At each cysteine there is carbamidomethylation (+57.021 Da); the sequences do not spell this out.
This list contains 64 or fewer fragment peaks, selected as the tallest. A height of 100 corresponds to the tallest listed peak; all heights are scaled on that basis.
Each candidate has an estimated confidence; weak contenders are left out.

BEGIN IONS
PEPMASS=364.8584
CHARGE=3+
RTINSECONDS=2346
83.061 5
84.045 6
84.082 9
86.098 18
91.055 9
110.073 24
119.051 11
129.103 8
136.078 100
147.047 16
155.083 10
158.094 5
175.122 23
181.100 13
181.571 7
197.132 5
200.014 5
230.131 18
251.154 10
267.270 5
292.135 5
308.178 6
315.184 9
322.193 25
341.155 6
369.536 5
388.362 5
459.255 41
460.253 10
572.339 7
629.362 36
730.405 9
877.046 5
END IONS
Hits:
- YQATGLHFR 99%
Chemical formula: C50H73N15O13 | Mass error: +2.0 ppm | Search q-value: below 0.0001 | Species: Homo sapiens | Measured neutral mass: 1091.553 Da
Assigned peaks: 136.078: immonium Y | 459.255: y3 | 629.362: y5 | 322.193: y2 | 110.073: immonium H | 175.122: y1 | 230.131: y3++ | 86.098: immonium L/I | 251.154: internal LH | 315.184: y5++ | 730.405: y6 | 572.339: y4 | 84.045: immonium Q-NH3 | 308.178: internal GLH | 158.094: y1-NH3 | 292.135: b2

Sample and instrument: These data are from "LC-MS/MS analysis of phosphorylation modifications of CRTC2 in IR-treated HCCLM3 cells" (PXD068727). The origin of the sample is Homo sapiens. The sample: strain: HCCLM3; material: cells; treatment: ionizing irradiation; extract: CRTC2 pull-down, tryptic digest. The proteins had been digested by trypsin. The peptide ions were fragmented by HCD; the mass spectrometer was Orbitrap Eclipse.